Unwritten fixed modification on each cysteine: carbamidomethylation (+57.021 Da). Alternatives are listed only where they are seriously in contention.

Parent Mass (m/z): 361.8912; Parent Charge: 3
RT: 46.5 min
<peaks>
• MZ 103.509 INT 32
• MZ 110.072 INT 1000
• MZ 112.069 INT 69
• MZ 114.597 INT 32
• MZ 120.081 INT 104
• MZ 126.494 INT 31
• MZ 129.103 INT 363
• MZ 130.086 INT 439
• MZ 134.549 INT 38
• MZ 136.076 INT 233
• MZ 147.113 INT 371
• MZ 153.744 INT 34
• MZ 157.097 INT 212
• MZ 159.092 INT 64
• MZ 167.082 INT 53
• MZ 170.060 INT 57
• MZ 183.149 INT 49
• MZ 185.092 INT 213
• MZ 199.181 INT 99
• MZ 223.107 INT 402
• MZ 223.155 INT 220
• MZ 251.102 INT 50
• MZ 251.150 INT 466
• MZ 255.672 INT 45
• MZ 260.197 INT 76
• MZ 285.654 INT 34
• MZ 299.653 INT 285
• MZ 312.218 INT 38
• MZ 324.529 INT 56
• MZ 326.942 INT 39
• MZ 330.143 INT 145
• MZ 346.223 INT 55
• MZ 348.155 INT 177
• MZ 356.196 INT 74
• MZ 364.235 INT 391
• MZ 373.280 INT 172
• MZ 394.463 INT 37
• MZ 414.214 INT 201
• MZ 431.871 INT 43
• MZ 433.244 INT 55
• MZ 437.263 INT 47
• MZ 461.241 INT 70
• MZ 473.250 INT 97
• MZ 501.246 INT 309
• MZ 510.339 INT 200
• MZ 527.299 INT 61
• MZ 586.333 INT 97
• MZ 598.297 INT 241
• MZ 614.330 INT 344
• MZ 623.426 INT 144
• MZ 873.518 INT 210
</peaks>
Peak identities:
y1 +K 147.113
y2 +I 260.197
y3 +L 373.280
y4 +H 510.339
y4++ 255.672
y5 +L 623.426
y5++ 312.218
y7 +SY 873.518
y7++ 437.263
b4 461.241
b6++ +LH 356.196
y1-H2O 129.103
y1-NH3 130.086
a2 183.149
a4 433.244
int. PSY-H2O 330.143
int. PSY 348.155
int. LHL 364.235
int. YLH 414.214
int. SYLH 501.246
int. YLHL 527.299
int. PSYLH 598.297
Imm-H 110.072
Imm-Y 136.076
Rank 1: LPSYLHLIK, 99%
Elemental formula: C53H86N12O12 | Mass error: +2.7 ppm | Backbone bonds with an ion: 6 of 8 | Protein match: Redox-sensing transcriptional repressor Rex (rex, S6A4E3) | Stretches of unproven order: L1-P2, S3-Y4

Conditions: Protease used: trypsin. MS instrument: Q Exactive.